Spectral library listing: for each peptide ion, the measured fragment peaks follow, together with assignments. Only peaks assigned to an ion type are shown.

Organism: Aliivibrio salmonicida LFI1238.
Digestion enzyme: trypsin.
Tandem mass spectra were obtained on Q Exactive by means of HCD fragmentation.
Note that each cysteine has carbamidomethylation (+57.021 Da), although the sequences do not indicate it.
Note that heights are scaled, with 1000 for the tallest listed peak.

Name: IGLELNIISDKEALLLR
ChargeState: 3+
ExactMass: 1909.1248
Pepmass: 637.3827
mz_array: [143.118,171.113,175.119,300.155,339.166,341.218,357.175,413.239,579.348,585.407,692.912,714.451,749.453,804.972,813.975,842.545,870.512,899.029,957.572,1044.603,1157.689,1270.776,1384.810]
intensity_array: [860,1000,667,589,227,201,268,175,202,289,222,253,394,177,214,245,213,409,234,895,849,217,175]
label: ["a2+","b2+","y1+","internal GLE","internal ELN-H2O","internal LNI","internal ELN","b4+","y10++","y5+","y12++","y6+","y13++","y14-H2O++","y14++","y7+","y15++","y16++","y8+","y9+","y10+","y11+","y12+"]
Posterior probability: 99%

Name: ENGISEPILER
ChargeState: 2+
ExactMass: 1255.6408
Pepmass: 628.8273
mz_array: [87.056,102.055,143.118,158.092,171.113,172.071,173.128,175.119,183.149,189.087,199.071,199.180,201.123,211.144,216.098,217.082,226.082,227.066,227.175,243.134,244.092,283.103,301.114,304.161,314.194,396.187,417.245,756.424,843.456,956.538,1013.561]
intensity_array: [60,195,316,54,89,142,53,435,125,84,190,159,86,112,52,155,616,51,51,65,155,647,414,102,84,84,135,176,1000,92,148]
label: ["imm. N","a1+","internal GI-CO","y1-NH3+","internal GI","internal NG","internal IS-CO","y1+","internal PI-CO","internal SE-CO","internal SE-H2O","internal IL-CO","internal IS","internal PI","a2+","internal SE","b2-H2O+","b2-NH3+","internal IL","internal LE","b2+","b3-H2O+","b3+","y2+","y5++","b4-H2O+","y3+","y6+","y7+","y8+","y9+"]
Posterior probability: 99%